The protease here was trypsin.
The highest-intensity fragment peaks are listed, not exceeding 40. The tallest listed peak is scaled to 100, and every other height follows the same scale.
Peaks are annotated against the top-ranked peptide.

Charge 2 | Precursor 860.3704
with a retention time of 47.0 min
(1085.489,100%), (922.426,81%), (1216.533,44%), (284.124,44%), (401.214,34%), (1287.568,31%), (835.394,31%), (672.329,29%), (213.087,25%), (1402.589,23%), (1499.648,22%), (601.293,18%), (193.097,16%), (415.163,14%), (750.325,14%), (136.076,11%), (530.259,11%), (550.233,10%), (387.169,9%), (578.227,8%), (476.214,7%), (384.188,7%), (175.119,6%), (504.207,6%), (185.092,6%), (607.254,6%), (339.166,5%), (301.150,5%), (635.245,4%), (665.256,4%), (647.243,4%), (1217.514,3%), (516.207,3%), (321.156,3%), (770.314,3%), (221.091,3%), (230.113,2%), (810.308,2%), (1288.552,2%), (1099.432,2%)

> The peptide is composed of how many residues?
The peptide has 15 residues.

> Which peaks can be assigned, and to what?
136.076 [immonium Y]; 175.119 [y1]; 185.092 [PD-28 internal]; 193.097 [a2]; 213.087 [PD internal]; 221.091 [b2]; 284.124 [PDA internal]; 384.188 [y3-17]; 401.214 [y3]; 415.163 [b4-18]; 476.214 [a5]; 504.207 [b5]; 530.259 [y4]; 578.227 [PDAMY internal]; 601.293 [y5]; 607.254 [a6]; 635.245 [b6]; 665.256 [PDAMYS internal]; 672.329 [y6]; 750.325 [y13(2+)]; 835.394 [y7]; 922.426 [y8]; 1085.489 [y9]; 1216.533 [y10]; 1287.568 [y11]; 1402.589 [y12]; 1499.648 [y13]

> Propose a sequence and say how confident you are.
1. GYPDAMYSYAAEPER | very high

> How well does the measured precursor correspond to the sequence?
Error in ppm: +0.9 (calculated m/z 860.3696).

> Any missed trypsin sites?
Missed sites: 0.

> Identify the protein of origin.
CENP-V/GFA domain-containing protein (SMACR_06832, A0A8S8ZPA1), residues 219 to 233.